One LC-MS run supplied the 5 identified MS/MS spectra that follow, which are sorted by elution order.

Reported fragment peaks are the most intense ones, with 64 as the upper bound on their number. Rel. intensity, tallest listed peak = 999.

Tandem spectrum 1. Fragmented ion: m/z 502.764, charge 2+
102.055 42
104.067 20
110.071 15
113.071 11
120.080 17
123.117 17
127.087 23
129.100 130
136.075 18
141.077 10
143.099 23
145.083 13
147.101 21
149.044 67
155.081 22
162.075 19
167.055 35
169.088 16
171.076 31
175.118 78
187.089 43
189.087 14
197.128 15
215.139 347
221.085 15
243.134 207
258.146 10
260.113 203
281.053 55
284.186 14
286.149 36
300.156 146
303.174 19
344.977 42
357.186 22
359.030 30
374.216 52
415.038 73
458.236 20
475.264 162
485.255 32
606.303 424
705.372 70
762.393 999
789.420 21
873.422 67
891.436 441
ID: IEGVMTAQR - confident
Annotation:
- imm. E, 102.055
- y1, 175.118
- a2, 215.139
- b2, 243.134
- y2-NH3, 286.149
- b3, 300.156
- y2, 303.174
- y3-NH3, 357.186
- y3, 374.216
- y4-NH3, 458.236
- y4, 475.264
- y5, 606.303
- y6, 705.372
- y7, 762.393
- y8-H2O, 873.422
- y8, 891.436

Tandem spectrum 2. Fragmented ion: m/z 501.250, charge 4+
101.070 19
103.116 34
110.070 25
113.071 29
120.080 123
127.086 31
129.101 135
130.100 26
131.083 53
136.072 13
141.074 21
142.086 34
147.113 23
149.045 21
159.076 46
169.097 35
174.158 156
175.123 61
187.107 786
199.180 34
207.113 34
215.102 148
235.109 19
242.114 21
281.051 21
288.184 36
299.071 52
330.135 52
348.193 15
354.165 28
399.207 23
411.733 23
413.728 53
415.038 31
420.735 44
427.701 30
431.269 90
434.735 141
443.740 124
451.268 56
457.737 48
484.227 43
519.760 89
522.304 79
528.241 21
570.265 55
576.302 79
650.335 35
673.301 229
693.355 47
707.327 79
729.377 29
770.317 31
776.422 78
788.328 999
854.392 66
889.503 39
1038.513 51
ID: GTTGTQASFLALFHGNHDK - probable
Annotation:
- imm. Q, 101.070
- imm. H, 110.070
- imm. F, 120.080
- y1-H2O, 129.101
- a2, 131.083
- y1, 147.113
- b2, 159.076
- b3-H2O, 242.114
- y6^2, 354.165
- y7^2, 427.701
- y9^2, 519.760
- b6-H2O, 528.241
- y5, 570.265
- y10^2, 576.302
- y12^2, 693.355
- y6, 707.327
- y7, 854.392
- y9, 1038.513

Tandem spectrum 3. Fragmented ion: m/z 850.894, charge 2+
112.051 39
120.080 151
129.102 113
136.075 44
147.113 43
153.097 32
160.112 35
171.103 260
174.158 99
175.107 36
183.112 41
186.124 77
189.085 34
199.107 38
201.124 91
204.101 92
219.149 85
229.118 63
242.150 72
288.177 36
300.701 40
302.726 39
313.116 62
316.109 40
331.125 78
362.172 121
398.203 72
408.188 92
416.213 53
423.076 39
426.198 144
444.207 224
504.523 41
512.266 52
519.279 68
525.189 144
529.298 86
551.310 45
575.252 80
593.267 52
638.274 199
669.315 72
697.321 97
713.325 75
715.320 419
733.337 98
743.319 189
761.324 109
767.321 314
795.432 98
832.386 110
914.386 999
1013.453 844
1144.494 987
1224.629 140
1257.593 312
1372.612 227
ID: LGASDIMVFEISNC[+45.9877]R - confident
Annotation:
- imm. F, 120.080
- internal IS-H2O, 183.112
- internal IS, 201.124
- internal DI, 229.118
- b3, 242.150
- internal GASD, 331.125
- a5, 416.213
- b5-H2O, 426.198
- b5, 444.207
- y4, 525.189
- y5, 638.274
- y6, 767.321
- y7, 914.386
- y8, 1013.453
- y9, 1144.494
- y11, 1372.612

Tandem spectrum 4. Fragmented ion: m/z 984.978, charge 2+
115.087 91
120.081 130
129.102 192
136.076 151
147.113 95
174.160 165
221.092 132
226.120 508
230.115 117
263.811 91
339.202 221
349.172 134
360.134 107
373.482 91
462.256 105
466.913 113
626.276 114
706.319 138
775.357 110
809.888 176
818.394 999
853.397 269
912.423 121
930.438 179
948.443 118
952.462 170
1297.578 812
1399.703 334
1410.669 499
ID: YGLPQLSEEVFDELSDK - confident
Annotation:
- imm. F, 120.081
- y1-H2O, 129.102
- imm. Y, 136.076
- y1, 147.113
- b2, 221.092
- internal PQ, 226.120
- internal LPQ, 339.202
- y3, 349.172
- y4, 462.256
- y6, 706.319
- y14-NH3^2, 809.888
- y14^2, 818.394
- y7, 853.397
- y8, 952.462
- y11, 1297.578
- y12, 1410.669

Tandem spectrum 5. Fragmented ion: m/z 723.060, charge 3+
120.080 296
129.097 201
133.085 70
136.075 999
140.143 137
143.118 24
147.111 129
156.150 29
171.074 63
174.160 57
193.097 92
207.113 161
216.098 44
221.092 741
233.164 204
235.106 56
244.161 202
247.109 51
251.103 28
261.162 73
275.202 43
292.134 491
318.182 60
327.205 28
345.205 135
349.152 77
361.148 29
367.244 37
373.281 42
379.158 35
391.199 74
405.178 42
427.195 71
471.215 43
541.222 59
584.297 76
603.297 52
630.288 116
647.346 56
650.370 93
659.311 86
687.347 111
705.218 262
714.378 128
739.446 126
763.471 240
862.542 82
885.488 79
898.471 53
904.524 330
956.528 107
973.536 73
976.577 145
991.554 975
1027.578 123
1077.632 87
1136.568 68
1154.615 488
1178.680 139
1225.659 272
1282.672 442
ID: FLEDSNLAVTTNVLNYILK - probable
Annotation:
- imm. F, 120.080
- imm. Y, 136.075
- y1, 147.111
- a2, 233.164
- b2, 261.162
- internal NVL, 327.205
- y3, 373.281
- internal LNY, 391.199
- y6, 763.471
- y7, 862.542
- y8, 976.577
- y9, 1077.632
- y10, 1178.680

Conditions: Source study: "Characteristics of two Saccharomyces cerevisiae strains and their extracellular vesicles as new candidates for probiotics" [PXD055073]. Species sampled: Saccharomyces cerevisiae. The sample: material: extracellular vesicles. The proteins were cleaved with trypsin. MS/MS acquired on Q Exactive.